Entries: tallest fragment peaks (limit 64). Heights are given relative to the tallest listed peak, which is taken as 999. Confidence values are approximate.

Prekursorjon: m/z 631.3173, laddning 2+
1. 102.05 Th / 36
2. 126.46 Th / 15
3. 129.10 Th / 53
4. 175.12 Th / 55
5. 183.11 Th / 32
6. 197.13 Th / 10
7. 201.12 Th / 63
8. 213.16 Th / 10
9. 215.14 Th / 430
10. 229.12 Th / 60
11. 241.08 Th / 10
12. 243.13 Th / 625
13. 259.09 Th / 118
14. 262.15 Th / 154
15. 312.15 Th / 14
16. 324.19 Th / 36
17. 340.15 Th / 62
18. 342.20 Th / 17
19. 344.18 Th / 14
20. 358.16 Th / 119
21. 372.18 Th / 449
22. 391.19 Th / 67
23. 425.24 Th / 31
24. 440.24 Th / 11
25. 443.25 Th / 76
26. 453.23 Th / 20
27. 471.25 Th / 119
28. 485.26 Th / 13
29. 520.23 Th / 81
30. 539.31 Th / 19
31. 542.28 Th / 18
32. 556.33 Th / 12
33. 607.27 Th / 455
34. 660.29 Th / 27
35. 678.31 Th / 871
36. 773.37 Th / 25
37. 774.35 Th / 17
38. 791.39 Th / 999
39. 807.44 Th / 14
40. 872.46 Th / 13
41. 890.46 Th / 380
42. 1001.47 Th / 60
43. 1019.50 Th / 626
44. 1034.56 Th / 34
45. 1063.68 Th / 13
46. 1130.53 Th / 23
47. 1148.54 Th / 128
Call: IEEVLASEESR - near certain, 99%
Elemental formula: C52H88N14O22; Precursor mass error: +0.2 ppm; Intensity explained: 93%; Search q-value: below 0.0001; Protein: Kinase (SMACR_01035, A0A8S8ZUU4); Precursor neutral mass: 1260.620 Da
Fragment matches: 175.12 [y1], 262.15 [y2], 391.19 [y3], 520.23 [y4], 607.27 [y5], 678.31 [y6], 791.39 [y7], 890.46 [y8], 1019.50 [y9], 1148.54 [y10], 243.13 [b2], 372.18 [b3], 471.25 [b4], 660.29 [y6-H2O], 773.37 [y7-H2O], 1130.53 [y10-H2O], 453.23 [b4-H2O], 215.14 [a2], 344.18 [a3], 201.12 [internal EV-CO], 213.16 [internal VL], 229.12 [internal EV], 241.08 [internal EE-H2O], 259.09 [internal EE], 324.19 [internal EVL-H2O], 340.15 [internal EEV-H2O], 342.20 [internal EVL], 358.16 [internal EEV], 102.05 [imm E]

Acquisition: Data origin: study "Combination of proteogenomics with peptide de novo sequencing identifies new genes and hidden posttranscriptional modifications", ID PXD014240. Taxon: Sordaria macrospora. The sample: strain: R19027 (wild type); genotype: wild type; genome: PRJNA391581; material: mycelium; time: 7 days; medium: BMM liquid medium; method: trypsin digestion, pH 8. Proteolysis: trypsin.